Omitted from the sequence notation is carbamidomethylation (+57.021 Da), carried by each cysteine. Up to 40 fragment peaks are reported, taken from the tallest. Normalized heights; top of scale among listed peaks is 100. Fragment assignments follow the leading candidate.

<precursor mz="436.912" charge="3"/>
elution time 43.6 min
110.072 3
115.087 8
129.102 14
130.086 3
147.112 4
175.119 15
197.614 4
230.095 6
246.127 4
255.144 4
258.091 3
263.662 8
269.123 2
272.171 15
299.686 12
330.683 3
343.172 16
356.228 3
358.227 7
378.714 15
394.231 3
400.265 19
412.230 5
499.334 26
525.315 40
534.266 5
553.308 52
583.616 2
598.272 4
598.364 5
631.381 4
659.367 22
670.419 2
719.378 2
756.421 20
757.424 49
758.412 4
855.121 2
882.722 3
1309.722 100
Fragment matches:
mz,ion
553.308,b(5)
525.315,a(5)
499.334,y(4)
659.367,y(5)
756.421,y(6)
400.265,y(3)
343.172,b(3)
378.714,y(6)^2
175.119,y(1)
272.171,y(2)
255.144,y(2)-NH3
269.123,b(2)-NH3
Potential peptides:
1. ERGPLPCVKPR - 0.99
Modified residues: only the fixed ones
Molecular formula: C56H97N19O15S
Bond coverage: 7 of 10
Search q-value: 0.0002
Source protein: AT20732p (Dmel\CG33340, Q8IMW8)
Location: 174-184
Organism: Drosophila melanogaster
Measured neutral mass: 1307.714 Da
Order taken from the database: E1-G3, P4-L5

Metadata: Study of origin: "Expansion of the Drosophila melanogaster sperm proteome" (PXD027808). Sample species: Drosophila melanogaster. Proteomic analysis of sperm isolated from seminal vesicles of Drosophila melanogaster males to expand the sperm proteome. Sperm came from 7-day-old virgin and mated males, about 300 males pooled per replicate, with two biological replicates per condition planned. Conditions of this sample: strain: w1118; material: sperm from seminal vesicles; time: 7 days old; medium: cornmeal medium. Protein cleavage by trypsin. The spectra were recorded on Q Exactive.